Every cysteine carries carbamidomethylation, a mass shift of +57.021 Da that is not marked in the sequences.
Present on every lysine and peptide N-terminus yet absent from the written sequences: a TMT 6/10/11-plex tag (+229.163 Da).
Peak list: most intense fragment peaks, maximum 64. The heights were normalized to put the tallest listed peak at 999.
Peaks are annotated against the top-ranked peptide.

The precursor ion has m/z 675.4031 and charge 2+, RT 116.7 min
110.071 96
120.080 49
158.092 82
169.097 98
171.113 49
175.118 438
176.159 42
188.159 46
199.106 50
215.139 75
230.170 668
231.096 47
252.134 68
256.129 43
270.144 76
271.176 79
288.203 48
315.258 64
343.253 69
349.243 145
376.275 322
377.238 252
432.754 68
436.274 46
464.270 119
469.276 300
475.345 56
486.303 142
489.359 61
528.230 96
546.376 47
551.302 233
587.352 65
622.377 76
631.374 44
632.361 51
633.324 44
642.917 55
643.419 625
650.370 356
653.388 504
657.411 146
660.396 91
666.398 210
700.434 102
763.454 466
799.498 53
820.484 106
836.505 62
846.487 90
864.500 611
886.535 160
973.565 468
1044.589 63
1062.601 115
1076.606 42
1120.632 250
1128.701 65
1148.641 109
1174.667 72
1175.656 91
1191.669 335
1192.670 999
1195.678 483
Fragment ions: 175.118 (y1) | 288.203 (y2) | 486.303 (y4) | 587.352 (y5) | 700.434 (y6) | 799.498 (y7) | 886.535 (y8) | 973.565 (y9) | 377.238 (b1) | 464.270 (b2) | 551.302 (b3) | 650.370 (b4) | 763.454 (b5) | 864.500 (b6) | 1062.601 (b8) | 158.092 (y1-17) | 271.176 (y2-17) | 469.276 (y4-17) | 632.361 (b4-18) | 846.487 (b6-18) | 1044.589 (b8-18) | 349.243 (a1) | 436.274 (a2) | 622.377 (a4) | 836.505 (a6) | 666.398 (precursor-18^2) | 171.113 (internal-TP-28) | 199.106 (internal-TP) | 215.139 (internal-LT) | 120.080 (imm. F) | 230.170 (intact tag)
Assignment: FSSVLTPTLR - 0.99
Modified residues: only the fixed ones; Molecular formula: C59[13C]4H105N14[15N]O17; Share of listed intensity explained: 52%; Bond coverage: 8 of 9; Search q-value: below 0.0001; Residues the ladder does not order: P7-T8

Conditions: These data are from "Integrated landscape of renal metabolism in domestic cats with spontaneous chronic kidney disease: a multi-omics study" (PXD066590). The biological material was derived from Felis catus. Sample details: material: kidney cortex. Digestion of the proteins employed trypsin. Measured on Orbitrap Fusion Lumos.